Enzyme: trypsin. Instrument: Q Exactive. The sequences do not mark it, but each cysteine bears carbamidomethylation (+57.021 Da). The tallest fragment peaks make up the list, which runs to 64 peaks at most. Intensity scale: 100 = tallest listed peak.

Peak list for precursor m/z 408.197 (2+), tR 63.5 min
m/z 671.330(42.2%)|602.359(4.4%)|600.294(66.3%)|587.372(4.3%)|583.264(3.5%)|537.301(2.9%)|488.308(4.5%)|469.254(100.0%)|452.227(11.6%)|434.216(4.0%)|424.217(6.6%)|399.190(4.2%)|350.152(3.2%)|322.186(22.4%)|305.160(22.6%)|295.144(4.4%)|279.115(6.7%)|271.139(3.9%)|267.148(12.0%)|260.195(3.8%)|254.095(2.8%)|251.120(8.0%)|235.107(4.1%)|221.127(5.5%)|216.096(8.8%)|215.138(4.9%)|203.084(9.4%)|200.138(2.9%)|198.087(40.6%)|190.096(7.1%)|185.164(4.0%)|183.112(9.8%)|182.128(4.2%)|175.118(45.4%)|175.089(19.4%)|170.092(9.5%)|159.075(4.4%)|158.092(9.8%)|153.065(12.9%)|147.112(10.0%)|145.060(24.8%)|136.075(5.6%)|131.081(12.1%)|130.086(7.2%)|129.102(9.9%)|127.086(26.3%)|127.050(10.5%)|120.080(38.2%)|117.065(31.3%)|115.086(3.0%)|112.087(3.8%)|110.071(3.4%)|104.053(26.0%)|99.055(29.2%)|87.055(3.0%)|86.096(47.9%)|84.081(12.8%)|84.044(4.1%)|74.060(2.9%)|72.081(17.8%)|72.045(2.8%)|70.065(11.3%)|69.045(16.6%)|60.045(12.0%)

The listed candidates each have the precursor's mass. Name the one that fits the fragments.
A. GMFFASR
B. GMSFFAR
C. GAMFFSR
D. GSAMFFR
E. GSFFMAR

Choice D (GSAMFFR).

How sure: secure
Fragment assignments:
60.045  imm(S)
104.053  imm(M)
112.087  imm(R-NH3)
117.065  a2
120.080  imm(F)
127.050  b2-H2O
131.081  SA-CO internal
145.060  b2
158.092  y1-NH3
159.075  SA internal
175.089  AM-CO internal
175.118  y1
198.087  b3-H2O
203.084  AM internal
216.096  b3
251.120  MF-CO internal
267.148  FF-CO internal
279.115  MF internal
295.144  FF internal
305.160  y2-NH3
322.186  y2
350.152  AMF internal
399.190  precursor-H2O++
452.227  y3-NH3
469.254  y3
583.264  y4-NH3
600.294  y4
671.330  y5